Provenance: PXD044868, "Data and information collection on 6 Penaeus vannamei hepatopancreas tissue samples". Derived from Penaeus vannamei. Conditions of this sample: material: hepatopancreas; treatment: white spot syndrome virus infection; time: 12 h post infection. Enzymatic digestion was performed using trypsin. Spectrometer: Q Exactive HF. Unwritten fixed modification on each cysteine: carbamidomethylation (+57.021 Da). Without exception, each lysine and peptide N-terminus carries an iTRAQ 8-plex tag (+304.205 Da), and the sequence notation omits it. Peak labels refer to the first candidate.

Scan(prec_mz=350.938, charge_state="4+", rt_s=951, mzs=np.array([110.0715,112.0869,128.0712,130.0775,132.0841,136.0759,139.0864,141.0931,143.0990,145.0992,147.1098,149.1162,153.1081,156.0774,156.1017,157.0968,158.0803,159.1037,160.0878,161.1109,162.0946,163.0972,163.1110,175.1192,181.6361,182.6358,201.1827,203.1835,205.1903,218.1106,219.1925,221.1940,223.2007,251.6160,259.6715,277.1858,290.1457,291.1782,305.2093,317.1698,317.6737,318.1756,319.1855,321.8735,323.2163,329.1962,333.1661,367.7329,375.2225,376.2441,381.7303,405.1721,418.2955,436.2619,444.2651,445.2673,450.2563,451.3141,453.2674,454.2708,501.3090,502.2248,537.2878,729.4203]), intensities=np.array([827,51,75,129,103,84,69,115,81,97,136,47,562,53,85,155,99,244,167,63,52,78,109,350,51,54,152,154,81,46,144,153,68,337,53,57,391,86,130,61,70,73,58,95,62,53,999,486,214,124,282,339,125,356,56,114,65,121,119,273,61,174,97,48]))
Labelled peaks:
y1: 175.1192
y2: 290.1457
y3: 405.1721
y4: 502.2248
y4²⁺: 251.6160
b2²⁺: 259.6715
b4²⁺: 381.7303
b5²⁺: 450.2563
b2-NH3: 501.3090
immonium H: 110.0715
immonium R-NH3: 112.0869
Best candidate: GRPFHPDDR (99%)
Molecular formula: C54[13C]7H93N20[15N]O17
Monoisotopic mass: 1399.7263 Da
Cleavages seen: 6 of 8
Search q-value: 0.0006
Species: Penaeus vannamei
Measured neutral mass: 1399.723 Da
Residues the ladder does not order: G1-R2, P3-F4